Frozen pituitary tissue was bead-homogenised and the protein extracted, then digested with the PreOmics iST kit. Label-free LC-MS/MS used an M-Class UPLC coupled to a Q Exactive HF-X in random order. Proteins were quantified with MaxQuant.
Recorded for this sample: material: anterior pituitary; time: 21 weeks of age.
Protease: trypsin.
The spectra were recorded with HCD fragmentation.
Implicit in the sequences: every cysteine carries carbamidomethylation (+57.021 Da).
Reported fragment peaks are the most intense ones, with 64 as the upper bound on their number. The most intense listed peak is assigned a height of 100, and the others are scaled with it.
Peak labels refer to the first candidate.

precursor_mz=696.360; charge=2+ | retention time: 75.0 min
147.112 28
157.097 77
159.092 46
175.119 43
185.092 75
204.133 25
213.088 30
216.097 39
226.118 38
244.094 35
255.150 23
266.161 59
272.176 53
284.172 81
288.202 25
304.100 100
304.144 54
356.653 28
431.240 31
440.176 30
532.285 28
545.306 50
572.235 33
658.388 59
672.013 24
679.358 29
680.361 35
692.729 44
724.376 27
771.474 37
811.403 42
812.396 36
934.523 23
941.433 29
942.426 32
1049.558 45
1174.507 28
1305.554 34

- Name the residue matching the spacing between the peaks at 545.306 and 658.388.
  Spacing 113.082 -> leucine or isoleucine (L/I), residue mass 113.084.

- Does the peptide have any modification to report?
  Modifications to report: none.

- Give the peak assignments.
  175.119 -> y1, 288.202 -> y2, 545.306 -> y4, 658.388 -> y5, 771.474 -> y6, 934.523 -> y7, 1049.558 -> y8, 244.094 -> b2, 440.176 -> b4-H2O, 216.097 -> a2

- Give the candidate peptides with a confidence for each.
  ENVDYLIQELR (0.99)
Probably co-isolated: PSQMEHAMETMMFTFHK/3 at m/z 694.97, with 147.112 -> y1, 185.092 -> b2, 284.172 -> y2, 431.240 -> y3, 532.285 -> y4, 679.358 -> y5, 941.433 -> y7